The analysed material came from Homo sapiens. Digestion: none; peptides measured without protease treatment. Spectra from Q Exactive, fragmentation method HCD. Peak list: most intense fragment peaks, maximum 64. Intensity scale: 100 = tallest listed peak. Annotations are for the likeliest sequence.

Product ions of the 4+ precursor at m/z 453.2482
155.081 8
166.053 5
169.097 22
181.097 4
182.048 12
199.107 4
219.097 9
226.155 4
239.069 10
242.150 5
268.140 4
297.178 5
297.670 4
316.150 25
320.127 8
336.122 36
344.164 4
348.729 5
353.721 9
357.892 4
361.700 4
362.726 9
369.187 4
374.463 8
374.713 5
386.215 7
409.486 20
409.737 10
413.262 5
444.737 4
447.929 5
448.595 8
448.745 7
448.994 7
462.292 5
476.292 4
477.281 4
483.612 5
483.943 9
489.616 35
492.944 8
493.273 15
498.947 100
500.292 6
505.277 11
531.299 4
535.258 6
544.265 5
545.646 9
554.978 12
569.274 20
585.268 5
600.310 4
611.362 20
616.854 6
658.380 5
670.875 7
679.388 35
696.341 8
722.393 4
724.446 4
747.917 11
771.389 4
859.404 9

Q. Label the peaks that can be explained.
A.
219.10: y2
316.15: y3
696.34: y6
859.40: y7
600.31: y10^2
386.22: b3
611.36: b5
724.45: b6
362.73: b6^2
476.29: b8^2
679.39: b11^2
747.92: b12^2
498.95: b12^3
531.30: b13^3
554.98: b14^3
535.26: y9-17^2
268.14: b2-17
369.19: b3-17
297.18: b5-18^2
297.67: b5-17^2
353.72: b6-18^2
670.88: b11-17^2
448.75: precursor-18^4
448.99: precursor-17^4
169.10: internal-PA
181.10: internal-TP-18
199.11: internal-TP
226.16: internal-PK
242.15: internal-IQ
544.27: internal-YSRH

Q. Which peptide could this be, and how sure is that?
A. QRTPKIQVYSRHPAE - 99%